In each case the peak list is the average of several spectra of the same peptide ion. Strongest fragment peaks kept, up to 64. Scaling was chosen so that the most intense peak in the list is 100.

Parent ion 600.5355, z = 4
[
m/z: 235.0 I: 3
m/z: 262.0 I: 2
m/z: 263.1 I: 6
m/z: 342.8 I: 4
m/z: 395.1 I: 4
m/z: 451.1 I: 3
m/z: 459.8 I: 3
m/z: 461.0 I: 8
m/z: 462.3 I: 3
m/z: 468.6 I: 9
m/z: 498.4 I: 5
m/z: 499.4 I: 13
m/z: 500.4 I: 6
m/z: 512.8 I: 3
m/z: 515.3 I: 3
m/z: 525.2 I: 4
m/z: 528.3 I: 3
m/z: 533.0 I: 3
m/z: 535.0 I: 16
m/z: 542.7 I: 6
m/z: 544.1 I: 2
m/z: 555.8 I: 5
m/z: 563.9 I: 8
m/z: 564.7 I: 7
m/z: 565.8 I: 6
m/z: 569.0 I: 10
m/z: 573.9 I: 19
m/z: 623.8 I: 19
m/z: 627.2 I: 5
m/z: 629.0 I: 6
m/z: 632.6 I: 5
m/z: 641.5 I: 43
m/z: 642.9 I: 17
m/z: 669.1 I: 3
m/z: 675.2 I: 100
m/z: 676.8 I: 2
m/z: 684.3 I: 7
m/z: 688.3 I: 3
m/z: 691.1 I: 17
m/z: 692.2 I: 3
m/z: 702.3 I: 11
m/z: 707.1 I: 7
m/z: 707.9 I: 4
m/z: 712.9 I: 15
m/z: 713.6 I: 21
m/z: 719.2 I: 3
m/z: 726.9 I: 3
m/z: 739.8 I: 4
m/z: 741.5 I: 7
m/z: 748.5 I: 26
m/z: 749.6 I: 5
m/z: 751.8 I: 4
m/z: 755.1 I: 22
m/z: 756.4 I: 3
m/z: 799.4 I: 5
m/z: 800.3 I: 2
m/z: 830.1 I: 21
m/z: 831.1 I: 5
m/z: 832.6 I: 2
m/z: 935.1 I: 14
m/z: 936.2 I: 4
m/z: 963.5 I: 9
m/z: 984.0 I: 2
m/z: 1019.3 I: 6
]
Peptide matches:
1. FDNPGPLYDVVVFHDGEHWR	0.99
Theoretical neutral mass: 2398.1131 Da | Cleavages seen: 13 of 19 | Source protein: Tripeptidyl-peptidase 2 homolog (tpp2, Q9UT05) | Residues: 194-213 | Protein's organism: Schizosaccharomyces pombe
Fragment assignments:
- 498.4: y3
- 627.2: y4
- 684.3: y5
- 799.4: y6
- 468.6: y7(2+)
- 641.5: y10(2+)
- 691.1: y11(2+)
- 748.5: y12(2+)
- 499.4: y12(3+)
- 830.1: y13(2+)
- 935.1: y15(2+)
- 623.8: y15(3+)
- 963.5: y16(2+)
- 642.9: y16(3+)
- 675.2: y17(3+)
- 263.1: b2
- 741.5: b7
- 1019.3: b9
- 800.3: y6 13C

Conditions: The origin of the sample is Schizosaccharomyces pombe. Fragmentation was carried out by CID. Fragment masses are of low resolution, good to about 0.5 m/z.